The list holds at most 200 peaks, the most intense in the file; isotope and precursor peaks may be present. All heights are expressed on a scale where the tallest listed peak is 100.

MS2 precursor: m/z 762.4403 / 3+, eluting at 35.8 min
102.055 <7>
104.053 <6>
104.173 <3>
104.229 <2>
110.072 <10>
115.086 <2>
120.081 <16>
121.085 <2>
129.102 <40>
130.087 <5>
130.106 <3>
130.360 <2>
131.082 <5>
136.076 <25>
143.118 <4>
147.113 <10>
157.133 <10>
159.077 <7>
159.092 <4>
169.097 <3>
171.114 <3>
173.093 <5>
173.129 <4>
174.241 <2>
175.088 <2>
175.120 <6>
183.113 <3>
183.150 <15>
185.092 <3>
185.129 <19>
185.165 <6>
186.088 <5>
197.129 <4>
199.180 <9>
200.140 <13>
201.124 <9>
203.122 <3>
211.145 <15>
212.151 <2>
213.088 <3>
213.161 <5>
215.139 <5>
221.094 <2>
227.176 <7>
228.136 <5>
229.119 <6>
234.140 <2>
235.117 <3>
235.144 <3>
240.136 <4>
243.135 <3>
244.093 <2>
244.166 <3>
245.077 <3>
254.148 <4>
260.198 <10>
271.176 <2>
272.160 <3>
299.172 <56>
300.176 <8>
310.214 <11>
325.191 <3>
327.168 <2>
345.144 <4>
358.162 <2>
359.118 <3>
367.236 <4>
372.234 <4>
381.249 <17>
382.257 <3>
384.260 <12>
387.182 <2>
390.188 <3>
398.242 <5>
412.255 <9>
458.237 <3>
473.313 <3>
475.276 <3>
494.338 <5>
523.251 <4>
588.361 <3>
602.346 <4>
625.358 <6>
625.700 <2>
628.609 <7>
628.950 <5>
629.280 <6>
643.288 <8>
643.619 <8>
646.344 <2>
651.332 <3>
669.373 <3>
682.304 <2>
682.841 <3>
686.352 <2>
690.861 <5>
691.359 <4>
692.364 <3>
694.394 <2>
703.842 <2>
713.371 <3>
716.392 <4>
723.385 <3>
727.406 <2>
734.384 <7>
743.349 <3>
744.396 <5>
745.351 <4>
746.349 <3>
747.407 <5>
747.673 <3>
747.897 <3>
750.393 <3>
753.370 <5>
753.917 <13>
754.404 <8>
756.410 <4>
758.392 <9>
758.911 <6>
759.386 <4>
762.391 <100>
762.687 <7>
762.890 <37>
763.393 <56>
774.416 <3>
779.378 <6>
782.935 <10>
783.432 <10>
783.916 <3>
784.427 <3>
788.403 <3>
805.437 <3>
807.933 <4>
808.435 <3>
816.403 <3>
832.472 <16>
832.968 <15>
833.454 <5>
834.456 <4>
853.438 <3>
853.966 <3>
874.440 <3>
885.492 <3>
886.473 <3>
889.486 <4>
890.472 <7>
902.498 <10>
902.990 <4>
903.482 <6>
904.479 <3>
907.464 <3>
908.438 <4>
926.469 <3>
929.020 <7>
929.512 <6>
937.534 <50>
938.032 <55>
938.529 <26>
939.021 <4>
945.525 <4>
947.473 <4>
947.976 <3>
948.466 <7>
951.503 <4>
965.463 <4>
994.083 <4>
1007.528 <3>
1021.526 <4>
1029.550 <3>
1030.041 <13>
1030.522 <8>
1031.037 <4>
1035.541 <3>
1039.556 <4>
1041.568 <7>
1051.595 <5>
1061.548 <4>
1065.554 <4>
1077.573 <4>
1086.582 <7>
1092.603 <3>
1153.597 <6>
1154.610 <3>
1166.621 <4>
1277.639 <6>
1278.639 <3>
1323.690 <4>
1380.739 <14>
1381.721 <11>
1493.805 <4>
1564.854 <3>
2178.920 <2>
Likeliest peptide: IANLPIVAIGGINHSNVENVLK (99%)
Modifications: none
Molecular formula: C102H173N29O30
Theoretical neutral mass: 2284.2903 Da
Mass error: +3.8 ppm
Explained intensity: 37%
Backbone bonds with an ion: 15 of 21
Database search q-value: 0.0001
Protein's organism: Methanococcus maripaludis
Stretches of unproven order: I1-A2, P5-I6, G11-I12, S15-V17, N19-V20
Fragment assignments: 147.113 y1 | 260.198 y2 | 473.313 y4 | 602.346 y5 | 902.498 y8 | 1039.556 y9 | 1153.597 y10 | 1323.690 y12 | 1380.739 y13 | 690.861 y13(2+) | 1493.805 y14 | 747.407 y14(2+) | 1564.854 y15 | 782.935 y15(2+) | 832.472 y16(2+) | 937.534 y18(2+) | 994.083 y19(2+) | 185.129 b2 | 299.172 b3 | 412.255 b4 | 129.102 y1-H2O | 130.087 y1-NH3 | 1021.526 y9-H2O | 774.416 y15-NH3(2+) | 929.020 y18-NH3(2+) | 727.406 b15-NH3(2+) | 157.133 a2 | 271.176 a3 | 384.260 a4 | 228.136 int(IGG) | 310.214 int(PIV) | 381.249 int(PIVA) | 494.338 int(PIVAI) | 102.055 imm(E) | 110.072 imm(H) | 130.106 y1-H2O+i | 300.176 b3+i | 691.359 y13(2+)+i | 783.432 y15(2+)+i | 832.968 y16(2+)+i | 938.032 y18(2+)+i | 938.529 y18(2+)+2i | 1154.610 y10+i

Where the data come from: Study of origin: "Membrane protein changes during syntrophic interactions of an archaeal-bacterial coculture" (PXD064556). The study covers Nitratidesulfovibrio vulgaris str. Hildenborough and Methanococcus maripaludis S2. Sample details: treatment: monoculture; material: whole cells; medium: CCMA medium, anaerobic, 37 °C; time: stationary phase. Proteins were digested with trypsin. Precursors were fragmented using HCD; instrument: Orbitrap Exploris 480.